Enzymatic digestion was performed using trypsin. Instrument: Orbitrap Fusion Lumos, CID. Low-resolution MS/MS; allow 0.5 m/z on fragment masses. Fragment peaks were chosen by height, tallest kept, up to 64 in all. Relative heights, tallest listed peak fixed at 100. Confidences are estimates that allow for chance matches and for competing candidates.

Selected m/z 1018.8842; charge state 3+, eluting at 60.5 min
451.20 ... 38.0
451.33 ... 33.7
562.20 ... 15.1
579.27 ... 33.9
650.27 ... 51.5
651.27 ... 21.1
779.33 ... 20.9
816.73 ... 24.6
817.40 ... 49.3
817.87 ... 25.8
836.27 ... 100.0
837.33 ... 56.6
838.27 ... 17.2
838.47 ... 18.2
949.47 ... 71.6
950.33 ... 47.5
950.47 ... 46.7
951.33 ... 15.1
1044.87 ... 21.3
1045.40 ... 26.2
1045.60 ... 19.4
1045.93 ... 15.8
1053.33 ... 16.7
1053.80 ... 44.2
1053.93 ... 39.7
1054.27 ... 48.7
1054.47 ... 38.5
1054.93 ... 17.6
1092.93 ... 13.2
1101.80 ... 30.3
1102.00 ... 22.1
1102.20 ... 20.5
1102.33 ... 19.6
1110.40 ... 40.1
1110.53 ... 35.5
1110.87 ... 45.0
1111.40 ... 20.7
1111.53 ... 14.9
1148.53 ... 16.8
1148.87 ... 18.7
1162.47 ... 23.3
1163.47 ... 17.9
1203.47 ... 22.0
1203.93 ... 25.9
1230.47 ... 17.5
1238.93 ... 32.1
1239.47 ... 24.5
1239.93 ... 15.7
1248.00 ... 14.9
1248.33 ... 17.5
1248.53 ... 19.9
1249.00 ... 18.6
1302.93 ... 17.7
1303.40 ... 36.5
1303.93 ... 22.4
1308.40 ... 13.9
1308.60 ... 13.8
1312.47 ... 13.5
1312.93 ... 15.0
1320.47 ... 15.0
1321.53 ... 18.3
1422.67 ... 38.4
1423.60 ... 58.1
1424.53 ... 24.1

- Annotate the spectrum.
  451.20 → y1 +K[TMTpro]
579.27 → y2 +Q
650.27 → y3 +A
779.33 → y4 +E
836.27 → y5 +G
949.47 → y6 +L
1162.47 → y8 +NV
817.40 → y13^2
1148.53 → y16^2 +K[TMTpro]DD
1248.53 → y18^2 +SL
1312.47 → y19^2 +Q
1422.67 → b10
1053.80 → b17^2
1110.40 → b18^2 +L
1238.93 → b21^2 +GEA
651.27 → y3 13C
837.33 → y5 13C
950.33 → y6 13C
1163.47 → y8 13C

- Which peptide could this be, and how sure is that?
  NGFIQSLK[TMTpro]DDPSQSANVLGEAQK[TMTpro]
Conf.: 0.99